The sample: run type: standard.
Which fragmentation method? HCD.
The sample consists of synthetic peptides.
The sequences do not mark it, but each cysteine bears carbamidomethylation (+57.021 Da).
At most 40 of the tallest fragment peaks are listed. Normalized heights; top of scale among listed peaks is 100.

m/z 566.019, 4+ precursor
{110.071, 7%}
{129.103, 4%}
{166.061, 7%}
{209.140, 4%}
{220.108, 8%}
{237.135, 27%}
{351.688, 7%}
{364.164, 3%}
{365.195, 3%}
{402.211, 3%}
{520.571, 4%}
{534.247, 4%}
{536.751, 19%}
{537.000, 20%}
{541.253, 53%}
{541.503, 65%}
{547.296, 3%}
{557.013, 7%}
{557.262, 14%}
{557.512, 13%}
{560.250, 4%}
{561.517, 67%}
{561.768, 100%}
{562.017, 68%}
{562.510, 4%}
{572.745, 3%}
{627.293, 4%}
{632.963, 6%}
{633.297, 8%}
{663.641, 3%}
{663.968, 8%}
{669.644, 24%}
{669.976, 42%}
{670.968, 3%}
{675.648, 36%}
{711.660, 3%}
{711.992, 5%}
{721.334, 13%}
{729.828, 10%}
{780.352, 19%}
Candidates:
* VHQSIHTGEKPHECKECGK (0.90)
Molecular formula: C93H149N31O31S2; Theoretical neutral mass: 2260.0477 Da; Share of listed intensity explained: 73%; Measured neutral mass: 2260.047 Da; Order not shown by the fragments: S4-H6, G8-K10, P11-E16, C17-K19
Labelled peaks:
{110.071, 7%} = immonium H
{129.103, 4%} = y1-H2O
{166.061, 7%} = ?
{209.140, 4%} = a2
{220.108, 8%} = ?
{237.135, 27%} = b2
{351.688, 7%} = b6 2+
{364.164, 3%} = y3
{365.195, 3%} = b3
{402.211, 3%} = b7 2+
{520.571, 4%} = y13 3+
{534.247, 4%} = ?
{536.751, 19%} = ?
{537.000, 20%} = ?
{541.253, 53%} = y18 4+
{541.503, 65%} = y18 4+ M+1
{547.296, 3%} = b5-H2O
{557.013, 7%} = ?
{557.262, 14%} = ?
{557.512, 13%} = ?
{560.250, 4%} = ?
{561.517, 67%} = prec-H2O 4+
{561.768, 100%} = prec-NH3 4+
{562.017, 68%} = prec-NH3 4+ M+1
{562.510, 4%} = ?
{572.745, 3%} = y9 2+
{627.293, 4%} = ?
{632.963, 6%} = y16 3+
{633.297, 8%} = y16 3+ M+1
{663.641, 3%} = ?
{663.968, 8%} = ?
{669.644, 24%} = ?
{669.976, 42%} = ?
{670.968, 3%} = ?
{675.648, 36%} = y17 3+
{711.660, 3%} = ?
{711.992, 5%} = ?
{721.334, 13%} = y18 3+
{729.828, 10%} = y12 2+
{780.352, 19%} = y13 2+